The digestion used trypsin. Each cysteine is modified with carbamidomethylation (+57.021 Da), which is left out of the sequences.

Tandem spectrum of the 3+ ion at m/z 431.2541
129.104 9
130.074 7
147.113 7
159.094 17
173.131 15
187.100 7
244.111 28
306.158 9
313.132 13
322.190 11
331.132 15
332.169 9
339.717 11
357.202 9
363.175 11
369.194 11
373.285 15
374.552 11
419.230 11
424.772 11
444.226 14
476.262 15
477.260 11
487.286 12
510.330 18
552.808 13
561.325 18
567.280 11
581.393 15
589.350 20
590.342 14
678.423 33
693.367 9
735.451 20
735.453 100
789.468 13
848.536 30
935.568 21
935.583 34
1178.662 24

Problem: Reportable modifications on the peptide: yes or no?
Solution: None to report.

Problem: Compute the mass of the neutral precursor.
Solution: 1290.740 Da, found by subtracting 1.00728 from the m/z and multiplying the difference by 3.

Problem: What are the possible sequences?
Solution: {"LGWSIGPAHLIK": 0.99}

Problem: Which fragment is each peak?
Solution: y1-H2O 129.104 | y1 147.113 | imm W 159.094 | PAH internal 306.158 | y6++ 339.717 | GPAH internal 363.175 | y3 373.285 | y10+++ 374.552 | y8++ 424.772 | b4 444.226 | y4 510.330 | y10-NH3++ 552.808 | y10++ 561.325 | y6 678.423 | b7-H2O 693.367 | y7 735.451 | y8 848.536 | y9 935.568 | y11 1178.662